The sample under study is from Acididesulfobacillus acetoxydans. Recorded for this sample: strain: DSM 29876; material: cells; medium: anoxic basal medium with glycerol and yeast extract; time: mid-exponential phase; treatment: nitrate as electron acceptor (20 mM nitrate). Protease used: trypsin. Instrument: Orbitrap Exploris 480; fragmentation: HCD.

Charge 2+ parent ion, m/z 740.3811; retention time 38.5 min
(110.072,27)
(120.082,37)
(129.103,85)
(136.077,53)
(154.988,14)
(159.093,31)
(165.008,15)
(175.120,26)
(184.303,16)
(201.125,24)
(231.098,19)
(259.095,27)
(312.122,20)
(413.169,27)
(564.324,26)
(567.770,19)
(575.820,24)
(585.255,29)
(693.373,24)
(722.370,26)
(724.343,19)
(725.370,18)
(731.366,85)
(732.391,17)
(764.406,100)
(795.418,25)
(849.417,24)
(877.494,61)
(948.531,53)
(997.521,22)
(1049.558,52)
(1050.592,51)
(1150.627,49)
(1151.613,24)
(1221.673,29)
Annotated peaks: {"564.324": "y4", "693.373": "y5", "764.406": "y6", "877.494": "y7", "948.531": "y8", "1049.558": "y9", "1150.627": "y10", "575.820": "y10^2", "1221.673": "y11", "259.095": "b2", "129.103": "y1-18", "312.122": "b3-18", "413.169": "b4-18", "585.255": "b6-18", "231.098": "a2", "731.366": "prec-18^2", "120.082": "immonium F"}
Assignment: EEATTAIAENFRK [99%]
PTMs: none; Chemical formula: C63H102N18O23; Monoisotopic mass: 1478.7365 Da; Precursor error: +7.5 ppm; Cleavages seen: 8 of 12; Observed mass: 1478.748 Da; Cleavage: one end was not made by the enzyme; Order taken from the database: N10-K13